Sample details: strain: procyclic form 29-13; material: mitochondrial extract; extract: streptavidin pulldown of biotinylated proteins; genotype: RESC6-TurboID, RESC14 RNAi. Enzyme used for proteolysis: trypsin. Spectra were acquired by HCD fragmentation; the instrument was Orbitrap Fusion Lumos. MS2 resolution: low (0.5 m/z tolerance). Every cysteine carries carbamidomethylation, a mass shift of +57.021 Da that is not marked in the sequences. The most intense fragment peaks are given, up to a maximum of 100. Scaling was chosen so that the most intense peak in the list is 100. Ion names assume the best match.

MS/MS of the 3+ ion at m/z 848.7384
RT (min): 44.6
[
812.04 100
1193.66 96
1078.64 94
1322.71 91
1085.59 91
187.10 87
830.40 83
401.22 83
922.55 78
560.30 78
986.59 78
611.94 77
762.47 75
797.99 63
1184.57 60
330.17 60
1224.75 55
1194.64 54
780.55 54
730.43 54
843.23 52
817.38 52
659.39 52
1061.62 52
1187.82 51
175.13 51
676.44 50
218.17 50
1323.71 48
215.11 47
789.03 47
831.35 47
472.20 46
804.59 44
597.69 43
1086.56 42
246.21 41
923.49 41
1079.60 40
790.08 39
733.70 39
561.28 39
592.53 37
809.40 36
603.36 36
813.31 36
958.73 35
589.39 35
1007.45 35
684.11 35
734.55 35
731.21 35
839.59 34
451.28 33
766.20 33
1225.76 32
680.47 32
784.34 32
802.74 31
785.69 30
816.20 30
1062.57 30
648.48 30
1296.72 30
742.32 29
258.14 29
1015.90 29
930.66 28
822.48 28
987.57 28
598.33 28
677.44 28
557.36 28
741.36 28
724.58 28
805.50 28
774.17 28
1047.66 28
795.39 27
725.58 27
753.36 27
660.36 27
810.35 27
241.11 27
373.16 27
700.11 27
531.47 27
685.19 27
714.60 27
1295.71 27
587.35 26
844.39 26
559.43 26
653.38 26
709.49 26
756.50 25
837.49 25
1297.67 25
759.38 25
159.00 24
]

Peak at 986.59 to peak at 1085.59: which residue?
The separation is 99.00, consistent with valine (V) at residue mass 99.07.

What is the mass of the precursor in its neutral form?
Mass (neutral) 2543.193 Da, computed as (m/z − 1.00728) × 3.

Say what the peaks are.
175.13 y1 +R; 451.28 y3 +IY; 680.47 y5 +ND; 809.40 y6 +E; 922.55 y7 +L; 1078.64 y9 +GV; 1193.66 y10 +D; 1322.71 y11 +E; 730.43 y12(2+) +H; 648.48 y16(3+); 1015.90 y17(2+) +S; 1187.82 y20(2+) +NDD; 258.14 b5(2+); 986.59 b9; 1085.59 b10 +V; 611.94 b11(2+) +H; 676.44 b12(2+) +E; 762.47 b14(2+) +DG; 812.04 b15(2+) +V; 1047.66 b19(2+); 741.36 b7-17; 753.36 b14-18(2+); 923.49 y7 13C; 987.57 b9 13C; 1079.60 y9 13C; 1086.56 b10 13C; 1194.64 y10 13C; 1323.71 y11 13C

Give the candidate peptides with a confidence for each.
#1 GLNDDSRVEVHEDGVLENDIYR, very strong